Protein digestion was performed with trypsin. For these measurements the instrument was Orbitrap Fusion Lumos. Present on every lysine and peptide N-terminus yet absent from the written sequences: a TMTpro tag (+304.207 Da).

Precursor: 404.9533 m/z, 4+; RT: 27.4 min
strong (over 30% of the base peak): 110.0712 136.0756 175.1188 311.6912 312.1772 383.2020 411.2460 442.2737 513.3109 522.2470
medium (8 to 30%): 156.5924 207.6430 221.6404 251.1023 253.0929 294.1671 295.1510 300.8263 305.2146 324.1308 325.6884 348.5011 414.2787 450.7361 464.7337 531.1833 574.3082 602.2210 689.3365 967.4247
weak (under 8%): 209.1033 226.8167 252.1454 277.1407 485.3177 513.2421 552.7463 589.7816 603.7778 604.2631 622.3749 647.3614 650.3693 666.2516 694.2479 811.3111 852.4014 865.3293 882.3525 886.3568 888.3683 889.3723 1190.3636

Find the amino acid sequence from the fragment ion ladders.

The neutral mass is 1615.784 Da for the 4+ precursor at m/z 404.9533.

y-ion series, C-terminus onward, starting at 19.018 (water plus a proton):
y1 175.1188: +156.1010 = R
y2 312.1772: +137.0584 = H
y3 411.2460: +99.0688 = V
y4 574.3082: +163.0622 = Y
y5 689.3365: +115.0283 = D
y6 852.4014: +163.0649 = Y
y7 967.4247: +115.0233 = D
Intact peptide (MH+) less the final y ion: 649.37 = an unresolved gap

b series, N-terminal end first, starting from the mass of a proton (1.007):
b1 442.2737: +441.2664 = H with the terminal +304.21
b2 513.3109: +71.0372 = A
b3 650.3693: +137.0584 = H

The sequence assigned to this spectrum is HAHDYDYVHR, and its computed mass is 1615.782 Da.

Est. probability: 99%
Fragment ions: 110.0712 is H immonium | 136.0756 is Y immonium | 156.5924 is y2++ | 175.1188 is y1 | 209.1033 is internal AH | 221.6404 is b1++ | 253.0929 is internal HD | 294.1671 is y2-H2O | 295.1510 is y2-NH3 | 305.2146 is whole tag | 312.1772 is y2 | 324.1308 is internal AHD | 325.6884 is b3++ | 348.5011 is b6+++ | 383.2020 is b4++ | 411.2460 is y3 | 414.2787 is a1 | 442.2737 is b1 | 464.7337 is b5++ | 485.3177 is a2 | 513.2421 is b6-H2O++ | 513.3109 is b2 | 522.2470 is b6++ | 531.1833 is internal HDYD | 552.7463 is y8++ | 574.3082 is y4 | 603.7778 is b7++ | 622.3749 is a3 | 650.3693 is b3 | 689.3365 is y5 | 852.4014 is y6 | 967.4247 is y7